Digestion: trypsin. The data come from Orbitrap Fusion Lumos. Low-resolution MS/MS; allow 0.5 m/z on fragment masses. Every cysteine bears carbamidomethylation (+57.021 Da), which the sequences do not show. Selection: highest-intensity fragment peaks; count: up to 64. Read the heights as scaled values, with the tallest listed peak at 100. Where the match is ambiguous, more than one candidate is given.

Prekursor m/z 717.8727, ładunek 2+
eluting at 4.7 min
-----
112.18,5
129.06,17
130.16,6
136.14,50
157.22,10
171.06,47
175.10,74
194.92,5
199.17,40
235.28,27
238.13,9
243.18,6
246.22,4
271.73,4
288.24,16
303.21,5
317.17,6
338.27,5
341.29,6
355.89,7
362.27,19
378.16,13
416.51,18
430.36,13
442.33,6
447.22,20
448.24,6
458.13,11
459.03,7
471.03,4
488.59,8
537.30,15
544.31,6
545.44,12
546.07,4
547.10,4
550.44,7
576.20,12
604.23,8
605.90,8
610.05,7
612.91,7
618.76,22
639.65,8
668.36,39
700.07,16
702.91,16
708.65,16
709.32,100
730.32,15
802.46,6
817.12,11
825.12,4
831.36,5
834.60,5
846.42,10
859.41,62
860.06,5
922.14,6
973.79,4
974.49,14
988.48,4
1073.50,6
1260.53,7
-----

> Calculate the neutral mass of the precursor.
Computed: 1433.731 Da. Method: (m/z − 1.00728) × 2.

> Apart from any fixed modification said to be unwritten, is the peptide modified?
No, there is none to report.

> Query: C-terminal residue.
Arginine, i.e. R.

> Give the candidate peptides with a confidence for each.
RMSLIEEEGSKR
Confidence: 0.99
Competing matches: n/a

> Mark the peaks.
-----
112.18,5 unknown
129.06,17 a1
130.16,6 unknown
136.14,50 unknown
157.22,10 unknown
171.06,47 unknown
175.10,74 y1
194.92,5 unknown
199.17,40 unknown
235.28,27 unknown
238.13,9 unknown
243.18,6 unknown
246.22,4 unknown
271.73,4 unknown
288.24,16 b2
303.21,5 y2
317.17,6 unknown
338.27,5 unknown
341.29,6 unknown
355.89,7 unknown
362.27,19 unknown
378.16,13 unknown
416.51,18 unknown
430.36,13 b7++
442.33,6 unknown
447.22,20 y4
448.24,6 y4 isotope
458.13,11 unknown
459.03,7 unknown
471.03,4 unknown
488.59,8 unknown
537.30,15 unknown
544.31,6 unknown
545.44,12 unknown
546.07,4 unknown
547.10,4 unknown
550.44,7 unknown
576.20,12 y5
604.23,8 unknown
605.90,8 unknown
610.05,7 unknown
612.91,7 unknown
618.76,22 unknown
639.65,8 unknown
668.36,39 unknown
700.07,16 unknown
702.91,16 unknown
708.65,16 unknown
709.32,100 precursor-H2O++
730.32,15 b6
802.46,6 unknown
817.12,11 unknown
825.12,4 unknown
831.36,5 a7
834.60,5 unknown
846.42,10 unknown
859.41,62 b7
860.06,5 unknown
922.14,6 unknown
973.79,4 unknown
974.49,14 unknown
988.48,4 b8
1073.50,6 unknown
1260.53,7 unknown
-----

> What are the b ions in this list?
b2, b6, b7 and b8.

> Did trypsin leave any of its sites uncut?
No cut occurred after R1 and K11, so the count is 2.